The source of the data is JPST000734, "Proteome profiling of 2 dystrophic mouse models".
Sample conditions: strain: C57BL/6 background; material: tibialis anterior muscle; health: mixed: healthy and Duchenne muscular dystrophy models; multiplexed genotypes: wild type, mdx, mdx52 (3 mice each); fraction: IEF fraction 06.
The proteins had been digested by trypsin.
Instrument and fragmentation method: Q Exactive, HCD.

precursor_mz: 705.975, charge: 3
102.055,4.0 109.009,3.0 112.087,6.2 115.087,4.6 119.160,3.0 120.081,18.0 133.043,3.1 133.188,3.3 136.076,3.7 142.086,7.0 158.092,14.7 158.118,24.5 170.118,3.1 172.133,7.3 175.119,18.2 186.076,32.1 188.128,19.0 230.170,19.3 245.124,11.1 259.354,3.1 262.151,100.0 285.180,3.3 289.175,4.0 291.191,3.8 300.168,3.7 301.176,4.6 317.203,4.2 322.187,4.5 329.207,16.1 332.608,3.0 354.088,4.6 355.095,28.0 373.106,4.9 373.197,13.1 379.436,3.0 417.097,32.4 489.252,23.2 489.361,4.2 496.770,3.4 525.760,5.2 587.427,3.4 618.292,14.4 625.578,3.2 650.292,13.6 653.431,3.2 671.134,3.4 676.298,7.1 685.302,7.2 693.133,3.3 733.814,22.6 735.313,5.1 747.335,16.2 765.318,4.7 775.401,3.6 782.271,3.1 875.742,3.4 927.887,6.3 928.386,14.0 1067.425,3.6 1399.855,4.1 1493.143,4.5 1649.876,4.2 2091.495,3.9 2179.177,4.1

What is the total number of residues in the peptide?
16 residues long.

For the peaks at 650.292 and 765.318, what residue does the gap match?
The gap is 115.026, which matches aspartate (D), residue mass 115.027.

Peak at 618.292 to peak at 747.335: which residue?
gap=129.043; residue=glutamate (E); residue mass=129.043

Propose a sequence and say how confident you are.
  (+229.16)-SGDEEFRGEDDLC(+57.02)DSR, probability 99%

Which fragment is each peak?
immonium E (102.055); immonium R-NH3 (112.087); immonium F (120.081); immonium C(cam) (133.043); y1-NH3 (158.092); y1 (175.119); cleaved tag (230.170); y2-NH3 (245.124); y2 (262.151); b1 (317.203); b3 (489.252); b7^2 (525.760); b4 (618.292); y5 (650.292); b10^2 (676.298); b11^2 (733.814); b5 (747.335); y6 (765.318); b14^2 (927.887)

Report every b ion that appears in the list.
b1, b3, b4, b5, b7, b10, b11 and b14.

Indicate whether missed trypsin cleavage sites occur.
Missed sites: 1, after R7.

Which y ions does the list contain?
y1, y2, y5 and y6.